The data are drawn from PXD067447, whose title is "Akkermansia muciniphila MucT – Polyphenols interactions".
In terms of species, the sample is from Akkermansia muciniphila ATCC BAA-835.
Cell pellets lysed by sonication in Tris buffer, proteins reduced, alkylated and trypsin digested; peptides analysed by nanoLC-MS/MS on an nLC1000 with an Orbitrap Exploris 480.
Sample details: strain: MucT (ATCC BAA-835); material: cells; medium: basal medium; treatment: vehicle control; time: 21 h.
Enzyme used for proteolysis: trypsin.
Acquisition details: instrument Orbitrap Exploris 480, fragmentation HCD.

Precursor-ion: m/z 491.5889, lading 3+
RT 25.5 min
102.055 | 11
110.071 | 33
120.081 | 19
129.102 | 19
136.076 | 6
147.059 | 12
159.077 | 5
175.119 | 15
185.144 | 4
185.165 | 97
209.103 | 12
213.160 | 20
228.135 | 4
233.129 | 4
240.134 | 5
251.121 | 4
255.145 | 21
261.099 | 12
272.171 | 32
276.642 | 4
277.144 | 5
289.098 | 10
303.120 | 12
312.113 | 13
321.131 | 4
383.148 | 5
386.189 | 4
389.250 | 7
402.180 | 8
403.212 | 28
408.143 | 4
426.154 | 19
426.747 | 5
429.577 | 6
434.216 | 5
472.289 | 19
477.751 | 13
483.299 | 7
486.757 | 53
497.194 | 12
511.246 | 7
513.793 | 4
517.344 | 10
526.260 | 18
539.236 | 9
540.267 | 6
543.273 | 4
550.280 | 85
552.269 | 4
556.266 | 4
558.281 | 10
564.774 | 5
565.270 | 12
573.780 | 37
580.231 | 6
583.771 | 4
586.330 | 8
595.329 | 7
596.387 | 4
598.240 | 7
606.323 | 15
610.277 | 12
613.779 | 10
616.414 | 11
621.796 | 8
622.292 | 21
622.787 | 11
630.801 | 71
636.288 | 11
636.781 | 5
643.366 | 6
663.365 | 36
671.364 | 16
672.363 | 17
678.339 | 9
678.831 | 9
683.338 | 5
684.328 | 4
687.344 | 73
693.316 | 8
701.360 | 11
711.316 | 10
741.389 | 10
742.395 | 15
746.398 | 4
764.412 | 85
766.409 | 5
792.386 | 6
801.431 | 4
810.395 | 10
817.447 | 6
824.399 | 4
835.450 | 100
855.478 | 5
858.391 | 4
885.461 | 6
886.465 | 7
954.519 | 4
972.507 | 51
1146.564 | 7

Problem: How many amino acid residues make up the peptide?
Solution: It has 12 residues.

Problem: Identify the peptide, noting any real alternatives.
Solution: VLNC[Propionamide]HATIFMPR
P(correct): 90%

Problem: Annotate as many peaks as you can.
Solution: 175.12 y_1 +R; 272.17 y_2 +P; 403.21 y_3 +M; 550.28 y_4 +F; 663.37 y_5 +I; 764.41 y_6 +T; 835.45 y_7 +A; 972.51 y_8 +H; 486.76 y_8++; 1146.56 y_9 +C[Propionamide]; 573.78 y_9++; 630.80 y_10++ +N; 687.34 y_11++ +L; 213.16 b_2 +VL; 810.40 b_7; 255.15 y_2-NH3; 386.19 y_3-NH3; 746.40 y_6-H2O; 477.75 y_8-H2O++; 564.77 y_9-H2O++; 565.27 y_9-NH3++; 621.80 y_10-H2O++; 622.29 y_10-NH3++; 678.34 y_11-H2O++; 678.83 y_11-NH3++; 792.39 b_7-H2O; 185.17 a_2; 209.10 HA internal; 228.14 LN internal; 289.10 NC[Propionamide] internal; 312.11 C[Propionamide]H internal; 383.15 C[Propionamide]HA internal; 402.18 LNC[Propionamide] internal; 426.15 NC[Propionamide]H internal; 497.19 NC[Propionamide]HA internal; 539.24 LNC[Propionamide]H internal; 110.07 H immonium; 120.08 F immonium

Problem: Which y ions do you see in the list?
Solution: y1, y2, y3, y4, y5, y6, y7, y8, y9, y10 and y11.